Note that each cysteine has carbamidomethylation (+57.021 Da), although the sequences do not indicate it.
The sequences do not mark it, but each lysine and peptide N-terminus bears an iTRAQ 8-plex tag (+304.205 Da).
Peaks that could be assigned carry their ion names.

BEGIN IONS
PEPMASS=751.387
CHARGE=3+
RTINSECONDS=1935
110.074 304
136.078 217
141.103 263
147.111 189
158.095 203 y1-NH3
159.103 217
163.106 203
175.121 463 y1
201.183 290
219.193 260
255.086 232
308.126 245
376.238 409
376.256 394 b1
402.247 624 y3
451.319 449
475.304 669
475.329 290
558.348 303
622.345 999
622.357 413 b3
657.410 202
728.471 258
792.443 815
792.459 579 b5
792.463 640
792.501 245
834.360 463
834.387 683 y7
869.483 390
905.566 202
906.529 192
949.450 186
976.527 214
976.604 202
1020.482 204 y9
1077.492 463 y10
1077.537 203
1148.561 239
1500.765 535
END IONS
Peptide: AVM(ox)IGLAQAGSVGEMDINR (prob. 90%)
Modified residues: oxidation on M3
Calculated mass: 2251.1607 Da
Share of listed intensity explained: 28%
Backbone bonds with an ion: 8 of 18
Measured neutral mass: 2251.139 Da
Order not fixed by the main ion series: V2-M3, I4-G5, L6-A9, S11-V12, G13-D16, I17-N18

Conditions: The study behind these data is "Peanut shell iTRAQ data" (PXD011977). The sample was obtained from Arachis hypogaea. iTRAQ-labelled peptides pooled, fractionated by high-pH (pH 9.8) reversed-phase HPLC on a Prominence system, fractions analysed on a TripleTOF 5600. The sample: run type: fraction series; material: shell; extract: high-pH reversed-phase peptide fraction; itraq channels: mixed treatment conditions. Peptides were produced with trypsin as the protease. Instrument = TripleTOF 5600.